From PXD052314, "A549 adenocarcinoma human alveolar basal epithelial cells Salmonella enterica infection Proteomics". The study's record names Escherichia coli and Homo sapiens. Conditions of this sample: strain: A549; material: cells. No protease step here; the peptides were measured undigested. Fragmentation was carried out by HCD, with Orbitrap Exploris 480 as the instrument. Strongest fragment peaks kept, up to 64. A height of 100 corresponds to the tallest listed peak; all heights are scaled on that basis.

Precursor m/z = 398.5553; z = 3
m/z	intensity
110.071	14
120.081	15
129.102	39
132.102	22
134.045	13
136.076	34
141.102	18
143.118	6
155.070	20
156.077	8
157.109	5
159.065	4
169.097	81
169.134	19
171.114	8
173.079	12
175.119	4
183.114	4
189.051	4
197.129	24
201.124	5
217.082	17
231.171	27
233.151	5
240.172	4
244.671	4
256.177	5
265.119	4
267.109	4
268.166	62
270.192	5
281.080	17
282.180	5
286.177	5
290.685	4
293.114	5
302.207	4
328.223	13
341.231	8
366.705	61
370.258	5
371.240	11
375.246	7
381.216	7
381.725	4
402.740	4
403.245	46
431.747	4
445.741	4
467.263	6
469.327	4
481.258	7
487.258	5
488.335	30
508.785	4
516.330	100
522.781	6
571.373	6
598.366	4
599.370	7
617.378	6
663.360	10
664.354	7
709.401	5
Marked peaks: 136.076 -> Imm-Y | 132.102 -> y1 | 341.231 -> b3 | 381.216 -> b6(2+) | 481.258 -> b8(2+) | 522.781 -> b9-H2O(2+) | 286.177 -> y3-H2O | 270.192 -> b2 | 233.151 -> y2 | 598.366 -> b5 | 469.327 -> b4 | 445.741 -> b7(2+) | 290.685 -> b5-H2O(2+)
Best match: RLAKEYEATL
Estimated probability: 90%
Formula: C53H88N14O17 | Calculated mass: 1192.6452 Da | Precursor mass error: -0.9 ppm | Matched intensity: 12% | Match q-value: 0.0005 | From protein: Albumin (ALB, P02769) | Residues: 371-380 | Protein's organism: Bos taurus | Observed mass: 1192.644 Da | Residues the ladder does not order: R1-L2